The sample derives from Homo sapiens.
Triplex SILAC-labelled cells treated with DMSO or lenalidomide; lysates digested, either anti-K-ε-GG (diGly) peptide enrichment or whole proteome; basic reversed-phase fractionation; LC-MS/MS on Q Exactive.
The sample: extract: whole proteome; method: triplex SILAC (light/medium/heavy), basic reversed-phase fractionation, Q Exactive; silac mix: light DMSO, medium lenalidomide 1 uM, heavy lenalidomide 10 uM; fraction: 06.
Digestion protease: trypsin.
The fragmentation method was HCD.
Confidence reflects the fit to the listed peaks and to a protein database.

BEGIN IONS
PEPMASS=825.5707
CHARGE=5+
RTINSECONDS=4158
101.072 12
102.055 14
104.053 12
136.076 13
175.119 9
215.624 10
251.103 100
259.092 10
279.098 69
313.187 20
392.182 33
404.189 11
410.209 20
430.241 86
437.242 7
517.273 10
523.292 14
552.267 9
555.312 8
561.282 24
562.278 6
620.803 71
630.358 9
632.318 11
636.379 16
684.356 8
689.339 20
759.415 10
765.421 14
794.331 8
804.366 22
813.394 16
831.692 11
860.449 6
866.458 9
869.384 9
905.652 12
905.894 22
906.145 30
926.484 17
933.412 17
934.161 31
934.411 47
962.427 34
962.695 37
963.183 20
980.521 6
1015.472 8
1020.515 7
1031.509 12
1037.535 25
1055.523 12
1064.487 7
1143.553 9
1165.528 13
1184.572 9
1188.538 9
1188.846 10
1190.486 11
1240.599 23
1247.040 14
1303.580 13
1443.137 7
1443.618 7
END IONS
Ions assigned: 175.119 is y1 +R, 430.241 is y4 +PSA, 215.624 is y4 2+, 561.282 is y5 +M, 632.318 is y6 +A, 689.339 is y7 +G, 804.366 is y8 +D, 933.412 is y9 +E, 1143.553 is y11 +PL, 1240.599 is y12 +P, 620.803 is y12 2+, 279.098 is b2 +DY, 392.182 is b3 +L, 794.331 is b13 2+, 1303.580 is b21 2+, 869.384 is b21 3+, 1064.487 is b26 3+, 251.103 is a2, 437.242 is internal PPLE, 552.267 is internal PPLED, 102.055 is Imm-E, 104.053 is Imm-M, 136.076 is Imm-Y
Top candidate: DYLLC(+57.02)DYNRDGDSYRSPWSNKYDPPLEDGAMPSAR
P(correct): 90%
Monoisotopic mass: 4122.8112 Da | Precursor mass error: +1.4 ppm | Source protein: F-actin-capping protein subunit beta (CAPZB, P47756) | Location: 58-92 | Protein's organism: Homo sapiens